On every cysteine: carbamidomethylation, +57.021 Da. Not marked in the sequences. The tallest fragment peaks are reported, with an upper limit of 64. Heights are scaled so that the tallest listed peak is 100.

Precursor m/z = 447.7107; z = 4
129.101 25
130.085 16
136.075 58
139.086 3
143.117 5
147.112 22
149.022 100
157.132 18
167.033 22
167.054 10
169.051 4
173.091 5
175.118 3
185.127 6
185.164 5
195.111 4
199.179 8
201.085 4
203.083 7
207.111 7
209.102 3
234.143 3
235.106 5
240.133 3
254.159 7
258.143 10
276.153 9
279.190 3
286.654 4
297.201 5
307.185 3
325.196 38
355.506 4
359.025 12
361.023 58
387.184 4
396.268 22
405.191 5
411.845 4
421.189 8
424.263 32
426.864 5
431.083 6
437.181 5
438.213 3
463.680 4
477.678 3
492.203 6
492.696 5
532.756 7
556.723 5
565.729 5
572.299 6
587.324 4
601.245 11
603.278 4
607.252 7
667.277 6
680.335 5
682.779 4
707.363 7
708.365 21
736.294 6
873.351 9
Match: RPAVYAEQHESDEEK - 99%
Modifications: none | Monoisotopic mass: 1786.8122 Da | Share of listed intensity explained: 45% | Species: Sparus aurata | Order taken from the database: R1-P2, E7-Q8, S11-D12
Ions assigned:
136.075,Imm-Y
325.196,b3
424.263,b4
129.101,y1-H2O
147.112,y1
396.268,a4
130.085,y1-NH3
601.245,y10²⁺
258.143,y2-H2O
276.153,y2
873.351,y7
607.252,y5
254.159,b2
736.294,y6
492.203,y8-H2O²⁺
556.723,y9-H2O²⁺
437.181,y7²⁺
297.201,a3
405.191,y3
492.696,y8-NH3²⁺
565.729,y9²⁺
587.324,b5
387.184,y3-H2O
682.779,y11²⁺
307.185,b3-H2O

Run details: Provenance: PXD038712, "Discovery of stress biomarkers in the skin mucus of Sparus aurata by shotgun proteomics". The sample was obtained from Sparus aurata. Recorded for this sample: material: skin mucus; treatment: hypoxia. The digest was prepared with trypsin. Measurements were performed with Q Exactive as the instrument.